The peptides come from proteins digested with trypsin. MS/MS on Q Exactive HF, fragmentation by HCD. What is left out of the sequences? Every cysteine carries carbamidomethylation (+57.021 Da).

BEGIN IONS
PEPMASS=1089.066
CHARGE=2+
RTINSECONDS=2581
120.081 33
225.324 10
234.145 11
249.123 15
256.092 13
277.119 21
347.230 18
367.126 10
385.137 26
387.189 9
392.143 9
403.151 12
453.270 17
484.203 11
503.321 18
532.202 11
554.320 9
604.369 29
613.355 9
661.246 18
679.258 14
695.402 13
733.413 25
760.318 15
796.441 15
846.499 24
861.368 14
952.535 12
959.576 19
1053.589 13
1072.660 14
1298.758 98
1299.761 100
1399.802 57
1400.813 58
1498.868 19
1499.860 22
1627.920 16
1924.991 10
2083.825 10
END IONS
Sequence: FEDGTEVTPELLLETGVISK
Certainty: confident
PTMs: none
Chemical formula: C97H157N21O35
Theoretical neutral mass: 2176.1151 Da
Intensity explained: 82%
Backbone bonds with an ion: 14 of 19
Precursor neutral mass: 2176.117 Da
Order not shown by the fragments: F1-E2, G4-T5, P9-E10, G16-V17, S19-K20
Explained peaks:
immonium F	120.081
y2	234.145
a2	249.123
b2	277.119
y3	347.230
GTEV internal	387.189
b3	392.143
PELL internal	453.270
y5	503.321
b5-H2O	532.202
y6	604.369
b6-H2O	661.246
b6	679.258
PELLLE internal	695.402
y7	733.413
b7-H2O	760.318
y8	846.499
b8-H2O	861.368
y9	959.576
y10	1072.660
y12	1298.758
y12 13C	1299.761
y13	1399.802
y13 13C	1400.813
y14	1498.868
y14 13C	1499.860
y15	1627.920